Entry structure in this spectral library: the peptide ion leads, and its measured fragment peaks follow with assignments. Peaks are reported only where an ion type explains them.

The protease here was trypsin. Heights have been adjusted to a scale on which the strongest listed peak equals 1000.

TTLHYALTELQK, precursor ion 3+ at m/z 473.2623
136.076,851 (imm(Y));203.102,404 (b2);275.172,306 (y2);344.179,214 (b6²⁺);352.200,259 (internal TLH);372.167,85 (internal HYA);388.256,542 (y3);391.712,94 (b7-H2O²⁺);425.252,160 (a4);453.241,352 (b4);
485.249,160 (internal LHYA);499.290,174 (y4-H2O);515.260,82 (internal TLHY);517.299,500 (y4);598.300,122 (b5-H2O);616.306,336 (b5);618.346,1000 (y5);659.353,237 (a6);669.338,294 (b6-H2O);687.347,637 (b6);
731.430,468 (y6);800.433,197 (b7);802.469,536 (y7);965.531,892 (y8);1084.569,186 (y9-H2O);1102.589,645 (y9)
Conf.: very high

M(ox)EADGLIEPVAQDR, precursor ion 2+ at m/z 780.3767
259.076,88 (b2-H2O);277.086,267 (b2);284.126,338 (b3-CH4SO);348.123,199 (b3);489.243,117 (y4);520.170,63 (b5);569.256,89 (b6-CH4SO);668.336,69 (y6-NH3);685.363,1000 (y6);796.396,99 (y7-H2O);
814.406,733 (y7);927.490,913 (y8);1040.573,171 (y9);1097.595,479 (y10);1212.622,504 (y11);1283.661,366 (y12)
Conf.: high

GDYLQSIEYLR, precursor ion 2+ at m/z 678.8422
136.075,1000 (imm(Y));145.061,12 (a2);175.119,115 (y1);201.123,18 (internal SI);242.149,37 (internal LQ);249.158,92 (internal YL-CO);277.154,32 (internal YL);288.203,38 (y2);330.166,16 (internal SIE);336.119,317 (b3);
434.243,23 (y3-NH3);449.205,39 (b4);451.267,120 (y3);580.310,182 (y4);693.393,171 (y5);762.410,30 (y6-H2O);780.425,770 (y6);890.469,62 (y7-H2O);891.460,272 (y7-NH3);908.484,826 (y7);
1021.567,238 (y8);1184.634,29 (y9)
Conf.: very high

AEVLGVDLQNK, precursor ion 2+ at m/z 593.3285
102.055,71 (imm(E));147.113,23 (y1);171.113,149 (internal LG);173.092,216 (a2);185.164,97 (internal VL-CO);201.088,757 (b2);213.159,57 (internal VL);229.119,34 (internal EV);244.128,20 (y2-NH3);261.156,82 (y2);
270.181,28 (internal VLG);282.146,17 (b3-H2O);300.156,390 (b3);357.177,35 (internal DLQ);385.208,41 (internal LGVD);389.216,82 (y3);502.298,109 (y4);617.325,207 (y5);716.389,161 (y6);773.415,1000 (y7);
886.500,594 (y8);985.569,200 (y9)
Conf.: very high

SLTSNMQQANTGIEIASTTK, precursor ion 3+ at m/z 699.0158
104.053,61 (imm(M));173.126,1000 (a2);201.123,361 (b2);349.202,97 (y3);436.240,253 (y4);507.272,400 (y5);616.284,92 (b6-H2O);620.353,404 (y6);731.396,129 (y7-H2O);744.321,94 (b7-H2O);
749.405,763 (y7);862.490,195 (y8);890.409,62 (b8);919.512,501 (y9);943.438,63 (b9-H2O);1020.555,245 (y10);1116.584,190 (y11-H2O);1134.596,263 (y11);1187.619,150 (y12-H2O);1315.674,87 (y13-H2O)
Conf.: very high